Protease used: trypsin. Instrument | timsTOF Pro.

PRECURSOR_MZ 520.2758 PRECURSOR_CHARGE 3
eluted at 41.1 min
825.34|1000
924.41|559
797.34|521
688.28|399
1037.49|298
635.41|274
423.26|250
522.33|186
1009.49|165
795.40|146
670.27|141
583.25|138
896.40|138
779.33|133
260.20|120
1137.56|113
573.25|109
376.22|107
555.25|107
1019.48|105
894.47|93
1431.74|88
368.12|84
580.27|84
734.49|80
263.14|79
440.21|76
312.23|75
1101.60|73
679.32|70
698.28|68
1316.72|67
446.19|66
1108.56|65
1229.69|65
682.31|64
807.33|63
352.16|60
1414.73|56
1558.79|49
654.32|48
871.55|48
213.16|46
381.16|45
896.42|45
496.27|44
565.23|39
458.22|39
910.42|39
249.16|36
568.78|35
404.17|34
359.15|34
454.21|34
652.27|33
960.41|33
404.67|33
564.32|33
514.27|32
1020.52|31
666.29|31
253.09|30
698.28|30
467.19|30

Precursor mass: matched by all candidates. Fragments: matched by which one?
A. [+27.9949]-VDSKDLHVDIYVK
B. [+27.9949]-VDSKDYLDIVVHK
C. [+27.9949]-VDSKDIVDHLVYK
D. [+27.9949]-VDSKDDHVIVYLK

D, sequence [+27.9949]-VDSKDDHVIVYLK. Matched b and y ions by option: 8 for A, 6 for B, 8 for C and 17 for D.

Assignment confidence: 0.90
Ions assigned: {"260.20": "y2", "423.26": "y3", "522.33": "y4", "635.41": "y5", "734.49": "y6", "871.55": "y7", "1101.60": "y9", "1229.69": "y10", "1316.72": "y11", "1431.74": "y12", "458.22": "b4", "573.25": "b5", "688.28": "b6", "825.34": "b7", "924.41": "b8", "1037.49": "b9", "568.78": "b10(2+)", "1414.73": "y12-NH3", "440.21": "b4-H2O", "670.27": "b6-H2O", "807.33": "b7-H2O", "404.17": "b7-H2O(2+)", "1019.48": "b9-H2O", "797.34": "a7", "896.40": "a8", "1009.49": "a9", "514.27": "precursor-H2O(3+)", "253.09": "DH internal", "263.14": "VY internal", "312.23": "VIV internal", "359.15": "KDD internal", "368.12": "DDH internal", "376.22": "IVY internal", "446.19": "DSKD internal", "467.19": "DDHV internal"}